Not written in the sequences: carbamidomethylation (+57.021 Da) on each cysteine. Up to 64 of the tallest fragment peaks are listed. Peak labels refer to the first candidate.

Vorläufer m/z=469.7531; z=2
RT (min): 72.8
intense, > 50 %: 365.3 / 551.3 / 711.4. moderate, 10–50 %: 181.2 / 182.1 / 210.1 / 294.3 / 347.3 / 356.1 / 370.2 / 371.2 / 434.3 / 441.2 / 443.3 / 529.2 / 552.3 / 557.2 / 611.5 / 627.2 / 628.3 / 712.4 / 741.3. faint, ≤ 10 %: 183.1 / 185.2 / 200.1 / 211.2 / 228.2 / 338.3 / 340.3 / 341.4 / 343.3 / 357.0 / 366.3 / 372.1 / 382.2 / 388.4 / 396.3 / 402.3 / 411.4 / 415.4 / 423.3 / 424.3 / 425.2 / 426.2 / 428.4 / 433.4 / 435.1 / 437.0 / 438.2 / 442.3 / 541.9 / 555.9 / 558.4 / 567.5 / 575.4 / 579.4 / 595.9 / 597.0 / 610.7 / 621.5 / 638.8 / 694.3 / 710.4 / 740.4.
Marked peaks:
m/z 181.2: y1
m/z 294.3: y2
m/z 365.3: y3
m/z 551.3: y4
m/z 711.4: y5
m/z 356.1: y5 2+
m/z 228.2: b2
m/z 347.3: y3-H2O
m/z 694.3: y5-NH3
m/z 210.1: b2-H2O
m/z 370.2: b3-H2O
m/z 371.2: b3-NH3
m/z 557.2: b4-NH3
m/z 628.3: b5-NH3
m/z 740.4: b6-H2O
m/z 741.3: b6-NH3
m/z 200.1: a2
m/z 366.3: y3 13C
m/z 372.1: b3-NH3 13C
m/z 552.3: y4 13C
m/z 712.4: y5 13C
Proposed sequence: QVCWALR[+6.0201] (99%)
Formula: C35[13C]6H65N13O10S
Error: +1.8 ppm
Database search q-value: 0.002
Protein match: Transportin-3 (TNPO3, Q9Y5L0)
Taxon: Homo sapiens
Neutral mass: 937.492 Da
Order taken from the database: Q1-V2

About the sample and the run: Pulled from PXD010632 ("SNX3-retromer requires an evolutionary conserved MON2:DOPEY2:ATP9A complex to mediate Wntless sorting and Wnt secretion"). The sample material stems from Homo sapiens. The sample: strain: RPE-1; material: cell lysate; extract: GFP nanotrap immunoprecipitation; silac channels: GFP (light), GFP-SNX3 (medium), GFP-SNX12 (heavy). The protease used was trypsin. The instrument in this experiment was LTQ Orbitrap Velos; ions were fragmented by CID. The fragment scans are low resolution (about ±0.5 m/z).